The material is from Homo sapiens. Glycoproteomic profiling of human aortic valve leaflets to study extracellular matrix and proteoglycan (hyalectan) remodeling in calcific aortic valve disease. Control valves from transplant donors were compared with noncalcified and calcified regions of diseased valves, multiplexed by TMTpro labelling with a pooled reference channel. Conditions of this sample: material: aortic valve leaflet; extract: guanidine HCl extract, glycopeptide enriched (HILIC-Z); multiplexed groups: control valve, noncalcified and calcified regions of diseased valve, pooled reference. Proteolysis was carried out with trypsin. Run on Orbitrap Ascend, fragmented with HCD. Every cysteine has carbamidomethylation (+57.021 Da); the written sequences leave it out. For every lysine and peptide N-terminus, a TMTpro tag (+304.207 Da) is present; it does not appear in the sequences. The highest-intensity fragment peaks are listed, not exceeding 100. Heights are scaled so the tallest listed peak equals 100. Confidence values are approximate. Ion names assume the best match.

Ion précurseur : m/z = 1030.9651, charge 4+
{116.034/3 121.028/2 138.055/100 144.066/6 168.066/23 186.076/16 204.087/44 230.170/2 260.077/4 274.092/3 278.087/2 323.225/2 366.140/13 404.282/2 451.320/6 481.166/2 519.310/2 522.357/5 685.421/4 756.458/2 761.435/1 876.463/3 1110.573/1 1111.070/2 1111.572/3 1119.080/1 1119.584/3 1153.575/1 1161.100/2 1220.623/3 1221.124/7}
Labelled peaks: {"HexNAc fragment oxonium": 138.055, "HexNAc fragment oxonium": 144.066, "HexNAc-2H2O oxonium": 168.066, "HexNAc-H2O oxonium": 186.076, "HexNAc oxonium": 204.087, "NeuAc-H2O oxonium": 274.092, "HexHexNAc oxonium": 366.140, "b1": 404.282, "y1": 451.320, "b2": 519.310, "y2": 522.357, "y3": 685.421, "y4": 756.458, "b4": 761.435, "b5": 876.463, "Y0^2+": 1119.080, "Y0^2+ M+1": 1119.584, "Y1^2+": 1220.623, "Y1^2+ M+1": 1221.124}
Assignment: VDLEDFENNTAYAK with an N-glycan of about 1882 Da, composition not settled, taking the precursor as the M+2 isotope peak
Conf.: 90%
Measured neutral mass: 4119.831 Da